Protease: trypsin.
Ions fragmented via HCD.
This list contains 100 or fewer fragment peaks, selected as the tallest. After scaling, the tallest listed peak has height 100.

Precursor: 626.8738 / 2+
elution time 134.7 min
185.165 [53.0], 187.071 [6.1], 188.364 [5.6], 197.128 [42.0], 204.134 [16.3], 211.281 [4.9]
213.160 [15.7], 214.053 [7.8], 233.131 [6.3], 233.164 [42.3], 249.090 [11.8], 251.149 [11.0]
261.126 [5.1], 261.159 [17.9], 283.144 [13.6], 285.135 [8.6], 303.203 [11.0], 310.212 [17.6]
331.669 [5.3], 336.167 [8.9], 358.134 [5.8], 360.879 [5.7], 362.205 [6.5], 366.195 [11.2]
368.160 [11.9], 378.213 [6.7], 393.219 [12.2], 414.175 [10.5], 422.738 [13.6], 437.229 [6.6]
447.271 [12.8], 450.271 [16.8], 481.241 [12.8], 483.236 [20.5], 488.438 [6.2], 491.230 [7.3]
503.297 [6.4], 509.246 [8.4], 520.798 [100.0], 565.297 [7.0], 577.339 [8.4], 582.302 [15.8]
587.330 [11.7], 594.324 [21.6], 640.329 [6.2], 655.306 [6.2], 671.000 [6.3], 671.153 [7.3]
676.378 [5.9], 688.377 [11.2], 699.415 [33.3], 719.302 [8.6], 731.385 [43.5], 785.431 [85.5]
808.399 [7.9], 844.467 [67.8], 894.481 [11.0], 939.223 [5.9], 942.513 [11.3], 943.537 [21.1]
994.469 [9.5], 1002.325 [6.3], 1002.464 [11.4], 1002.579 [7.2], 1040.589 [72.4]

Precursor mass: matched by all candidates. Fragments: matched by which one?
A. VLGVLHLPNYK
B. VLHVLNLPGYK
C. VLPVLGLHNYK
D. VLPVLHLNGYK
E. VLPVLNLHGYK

Answer: D
Match counts for b and y ions: 4 for A, 4 for B, 10 for C, 12 for D and 10 for E.

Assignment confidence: 0.99
Identified fragments:
- y9++, 520.798
- y9, 1040.589
- y7, 844.467
- a2, 185.165
- y6, 731.385
- internal PV, 197.128
- y5, 594.324
- y8, 943.537
- b3, 310.212
- b2, 213.160
- y7++, 422.738
- y4, 481.241
- internal PVLH, 447.271
- y6++, 366.195
- internal LH, 251.149
- y10++, 577.339